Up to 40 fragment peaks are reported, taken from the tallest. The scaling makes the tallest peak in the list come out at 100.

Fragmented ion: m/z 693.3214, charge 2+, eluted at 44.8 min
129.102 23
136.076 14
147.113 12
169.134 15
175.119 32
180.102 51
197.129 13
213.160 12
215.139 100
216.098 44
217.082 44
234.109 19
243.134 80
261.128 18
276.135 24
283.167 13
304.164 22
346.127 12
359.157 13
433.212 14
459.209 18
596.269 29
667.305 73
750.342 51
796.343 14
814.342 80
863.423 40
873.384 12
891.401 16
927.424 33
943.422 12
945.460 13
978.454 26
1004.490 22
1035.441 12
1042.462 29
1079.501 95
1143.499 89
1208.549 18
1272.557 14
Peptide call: IETDIM[+15.9949]AYEER [0.99]
Modified residues: oxidation on M6
Elemental formula: C58H92N14O23S
Monoisotopic mass: 1384.6180 Da
Bond coverage: 9 of 10
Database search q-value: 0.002
Observed mass: 1384.628 Da
Order not shown by the fragments: Y8-E9
Annotation:
  136.076 Imm-Y
  175.119 y1
  215.139 a2
  217.082 int. TD
  243.134 b2
  261.128 int. IM[+15.9949]
  304.164 y2
  346.127 int. ETD
  459.209 b4
  596.269 y4
  667.305 y5
  750.342 y6-64
  814.342 y6
  863.423 y7-64
  927.424 y7
  978.454 y8-64
  1042.462 y8
  1079.501 y9-64
  1143.499 y9
  1208.549 y10-64
  1272.557 y10

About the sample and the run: The protease here was trypsin. Recorded on Orbitrap Fusion Lumos.